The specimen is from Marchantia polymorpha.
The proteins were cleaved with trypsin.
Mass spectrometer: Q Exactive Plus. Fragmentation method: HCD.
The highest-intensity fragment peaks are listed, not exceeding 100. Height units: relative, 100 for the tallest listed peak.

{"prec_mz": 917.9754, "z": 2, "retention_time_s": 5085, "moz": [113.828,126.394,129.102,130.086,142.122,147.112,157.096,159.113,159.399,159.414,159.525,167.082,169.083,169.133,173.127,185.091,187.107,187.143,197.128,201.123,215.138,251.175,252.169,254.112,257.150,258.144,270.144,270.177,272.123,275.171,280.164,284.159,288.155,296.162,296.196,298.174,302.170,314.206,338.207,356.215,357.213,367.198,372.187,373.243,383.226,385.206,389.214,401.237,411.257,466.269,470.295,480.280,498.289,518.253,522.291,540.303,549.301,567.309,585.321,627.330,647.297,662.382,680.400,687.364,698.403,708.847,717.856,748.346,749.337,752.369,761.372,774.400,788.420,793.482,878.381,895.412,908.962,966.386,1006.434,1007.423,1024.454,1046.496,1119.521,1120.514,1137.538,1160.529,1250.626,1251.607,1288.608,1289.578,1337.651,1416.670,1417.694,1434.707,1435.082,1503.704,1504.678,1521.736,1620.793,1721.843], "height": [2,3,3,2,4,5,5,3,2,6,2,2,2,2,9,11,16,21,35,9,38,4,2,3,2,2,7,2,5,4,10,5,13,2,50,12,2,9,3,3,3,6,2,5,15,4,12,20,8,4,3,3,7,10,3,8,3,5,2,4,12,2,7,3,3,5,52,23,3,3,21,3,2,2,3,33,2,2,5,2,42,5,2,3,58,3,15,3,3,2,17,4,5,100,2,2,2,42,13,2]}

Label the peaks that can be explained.
- 147.11: y1
- 275.17: y2
- 389.21: y3
- 518.25: y4
- 647.30: y5
- 748.35: y6
- 895.41: y7
- 1024.45: y8
- 1137.54: y9
- 1250.63: y10
- 1337.65: y11
- 1434.71: y12
- 717.86: y12 2+
- 1521.74: y13
- 761.37: y13 2+
- 1620.79: y14
- 1721.84: y15
- 215.14: b2
- 314.21: b3
- 401.24: b4
- 498.29: b5
- 585.32: b6
- 698.40: b7
- 129.10: y1-H2O
- 130.09: y1-NH3
- 258.14: y2-NH3
- 372.19: y3-NH3
- 878.38: y7-NH3
- 1006.43: y8-H2O
- 1007.42: y8-NH3
- 1119.52: y9-H2O
- 1120.51: y9-NH3
- 708.85: y12-H2O 2+
- 752.37: y13-H2O 2+
- 197.13: b2-H2O
- 296.20: b3-H2O
- 383.23: b4-H2O
- 480.28: b5-H2O
- 567.31: b6-H2O
- 680.40: b7-H2O
- 793.48: b8-H2O
- 187.14: a2
- 373.24: a4
- 470.30: a5
- 908.96: parent-H2O 2+
- 157.10: int SP-CO
- 159.11: int VS-CO
- 167.08: int SP-H2O
- 173.13: int TV-CO
- 185.09: int SP
- 187.11: int VS
- 201.12: int TV
- 254.11: int SPS-H2O
- 270.14: int TVS-H2O
- 272.12: int SPS
- 280.16: int PSI-H2O
- 284.16: int VSP
- 288.16: int TVS
- 298.17: int PSI
- 338.21: int ILE-H2O
- 356.22: int ILE
- 385.21: int TVSP
- 411.26: int PSIL
- 540.30: int PSILE
- 687.36: int PSILEF

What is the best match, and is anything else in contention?
ITVSPSILEFTEENQK
Match confidence: 0.99
Alternative assignments: none close